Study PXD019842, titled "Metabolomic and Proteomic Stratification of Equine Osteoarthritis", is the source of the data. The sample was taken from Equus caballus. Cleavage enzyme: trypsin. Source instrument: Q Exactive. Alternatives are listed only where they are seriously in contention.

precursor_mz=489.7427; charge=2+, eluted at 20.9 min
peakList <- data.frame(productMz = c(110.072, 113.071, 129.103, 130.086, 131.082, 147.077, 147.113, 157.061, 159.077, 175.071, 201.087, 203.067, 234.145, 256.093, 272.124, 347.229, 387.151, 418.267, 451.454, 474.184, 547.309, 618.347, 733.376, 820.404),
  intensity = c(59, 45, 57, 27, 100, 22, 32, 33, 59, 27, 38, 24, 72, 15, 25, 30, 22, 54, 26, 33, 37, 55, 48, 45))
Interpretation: ASSDAEALSK (99%)
Formula: C39H67N11O18 | Error: +4.4 ppm | Backbone bonds with an ion: 8 of 9 | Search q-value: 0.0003 | Organism: Equus caballus | Precursor neutral mass: 977.471 Da | Order not shown by the fragments: A1-S2
Assigned peaks:
* 147.113 = y1
* 234.145 = y2
* 347.229 = y3
* 418.267 = y4
* 547.309 = y5
* 618.347 = y6
* 733.376 = y7
* 820.404 = y8
* 159.077 = b2
* 129.103 = y1-H2O
* 130.086 = y1-NH3
* 131.082 = a2
* 147.077 = internal-SS-CO
* 157.061 = internal-SS-H2O
* 175.071 = internal-SS
* 201.087 = internal-AE
* 203.067 = internal-SD
* 272.124 = internal-AEA
* 387.151 = internal-DAEA